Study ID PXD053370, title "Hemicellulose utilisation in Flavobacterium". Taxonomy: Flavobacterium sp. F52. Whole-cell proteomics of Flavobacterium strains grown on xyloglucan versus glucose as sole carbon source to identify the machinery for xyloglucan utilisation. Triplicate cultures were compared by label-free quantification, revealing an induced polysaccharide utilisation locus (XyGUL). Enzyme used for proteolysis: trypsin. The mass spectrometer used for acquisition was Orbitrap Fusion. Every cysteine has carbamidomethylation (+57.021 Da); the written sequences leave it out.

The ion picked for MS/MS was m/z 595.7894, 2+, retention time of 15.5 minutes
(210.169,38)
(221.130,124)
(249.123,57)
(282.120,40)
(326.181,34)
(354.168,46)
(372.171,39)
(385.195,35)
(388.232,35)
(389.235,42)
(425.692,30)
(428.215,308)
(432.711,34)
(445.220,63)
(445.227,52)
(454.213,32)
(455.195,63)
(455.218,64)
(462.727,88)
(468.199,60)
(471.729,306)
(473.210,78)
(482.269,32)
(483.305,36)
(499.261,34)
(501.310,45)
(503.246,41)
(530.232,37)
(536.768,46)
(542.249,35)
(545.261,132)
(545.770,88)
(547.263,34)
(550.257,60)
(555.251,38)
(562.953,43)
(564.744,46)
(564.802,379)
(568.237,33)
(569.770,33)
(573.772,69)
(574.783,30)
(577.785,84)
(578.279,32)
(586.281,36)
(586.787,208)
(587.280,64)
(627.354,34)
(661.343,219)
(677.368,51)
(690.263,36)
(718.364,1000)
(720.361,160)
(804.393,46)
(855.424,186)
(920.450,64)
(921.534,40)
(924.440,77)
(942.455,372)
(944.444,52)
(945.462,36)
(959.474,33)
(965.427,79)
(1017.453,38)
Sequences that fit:
- TFSHGCINVR, 99%
Formula: C50H79N17O15S
Calculated monoisotopic mass: 1189.5662 Da
Precursor error: -1.7 ppm
Matched intensity: 62%
Bond coverage: 7 of 9
Neutral mass: 1189.564 Da
Stretches of unproven order: N8-R10
Fragment assignments: 718.364 -> y6, 942.455 -> y8, 428.215 -> y7++, 471.729 -> y8++, 661.343 -> y5, 586.787 -> prec-H2O++, 855.424 -> y7, 545.261 -> y9++, 221.130 -> a2, 462.727 -> y8-H2O++, 473.210 -> b4, 924.440 -> y8-H2O, 587.280 -> prec-NH3++, 455.195 -> b4-H2O, 445.220 -> a4, 468.199 -> internal HGCI, 249.123 -> b2, 501.310 -> y4, 282.120 -> internal SHG, 530.232 -> b5, 483.305 -> y4-H2O, 690.263 -> b6, 388.232 -> y3